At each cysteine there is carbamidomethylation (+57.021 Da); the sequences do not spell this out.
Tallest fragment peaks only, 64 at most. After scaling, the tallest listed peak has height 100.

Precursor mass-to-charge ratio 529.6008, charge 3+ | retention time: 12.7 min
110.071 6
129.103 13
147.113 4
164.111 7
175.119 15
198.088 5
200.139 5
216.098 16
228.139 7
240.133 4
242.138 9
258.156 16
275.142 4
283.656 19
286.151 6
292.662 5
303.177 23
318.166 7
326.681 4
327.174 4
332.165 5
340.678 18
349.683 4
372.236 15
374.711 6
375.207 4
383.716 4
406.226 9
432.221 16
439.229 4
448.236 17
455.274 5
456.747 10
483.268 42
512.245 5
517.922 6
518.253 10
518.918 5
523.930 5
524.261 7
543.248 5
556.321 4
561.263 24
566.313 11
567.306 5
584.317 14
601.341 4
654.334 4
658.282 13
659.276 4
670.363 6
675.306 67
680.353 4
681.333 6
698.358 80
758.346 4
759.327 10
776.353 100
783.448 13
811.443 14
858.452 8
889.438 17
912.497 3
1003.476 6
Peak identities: 776.353 -> y6; 698.358 -> b6; 675.306 -> y5; 483.268 -> b4; 561.263 -> y4; 303.177 -> y2; 283.656 -> b5-H2O++; 340.678 -> b6-H2O++; 889.438 -> y7; 448.236 -> b8-NH3++; 216.098 -> internal-TN; 432.221 -> y3; 258.156 -> b2; 175.119 -> y1; 584.317 -> b5; 811.443 -> b7; 783.448 -> a7; 658.282 -> y5-NH3; 456.747 -> b8++; 759.327 -> y6-NH3; 242.138 -> b4++; 406.226 -> b7++; 524.261 -> precursor-NH3+++ M+1; 228.139 -> internal-NI; 670.363 -> a6; 681.333 -> b6-NH3; 1003.476 -> y8; 286.151 -> y2-NH3; 198.088 -> internal-TN-H2O; 523.930 -> precursor-NH3+++; 455.274 -> a4; 200.139 -> internal-NI-CO; 543.248 -> y4-H2O; 292.662 -> b5++; 758.346 -> y6-H2O; 659.276 -> y5-NH3 M+1; 349.683 -> b6++; 680.353 -> b6-H2O; 556.321 -> a5; 912.497 -> b8
Possible peptides:
* RTPQTNITNEEQR - very strong
Modified residues: none | Chemical formula: C63H107N23O25 | Precursor error: -0.2 ppm | Share of listed intensity explained: 82% | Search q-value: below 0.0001 | Protein's organism: Photorhabdus laumondii | Residues whose order the peaks leave open: R1-T2, P3-Q4

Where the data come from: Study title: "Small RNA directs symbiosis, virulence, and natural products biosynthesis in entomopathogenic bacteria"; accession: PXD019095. The biological material was derived from Photorhabdus laumondii. Proteolysis was carried out with trypsin. Acquisition was done on Q Exactive.